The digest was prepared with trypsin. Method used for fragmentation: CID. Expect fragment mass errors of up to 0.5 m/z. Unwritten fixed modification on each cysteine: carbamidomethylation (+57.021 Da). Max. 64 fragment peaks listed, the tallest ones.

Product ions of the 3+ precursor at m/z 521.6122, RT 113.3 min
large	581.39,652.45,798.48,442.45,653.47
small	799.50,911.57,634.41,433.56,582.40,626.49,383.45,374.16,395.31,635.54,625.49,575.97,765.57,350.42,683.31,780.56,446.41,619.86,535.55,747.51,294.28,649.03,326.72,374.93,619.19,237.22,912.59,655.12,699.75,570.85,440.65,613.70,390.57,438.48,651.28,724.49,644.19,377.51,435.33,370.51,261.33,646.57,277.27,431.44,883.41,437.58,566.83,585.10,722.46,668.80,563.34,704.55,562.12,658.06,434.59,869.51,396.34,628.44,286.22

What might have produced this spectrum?
VHIFEGDLASVTFK
Confidence: 99%

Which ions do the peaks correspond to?
- y2, 294.28
- y3, 395.31
- y5, 581.39
- y6, 652.45
- y7, 765.57
- y7++, 383.45
- b2, 237.22
- b3, 350.42
- b7, 798.48
- b8, 911.57
- y2-NH3, 277.27
- y6-H2O, 634.41
- b11-H2O++, 575.97
- b5 or b12-H2O++, 626.49
- y3 13C, 396.34
- y5 13C, 582.40
- y6 13C, 653.47
- b7 13C, 799.50
- b8 13C, 912.59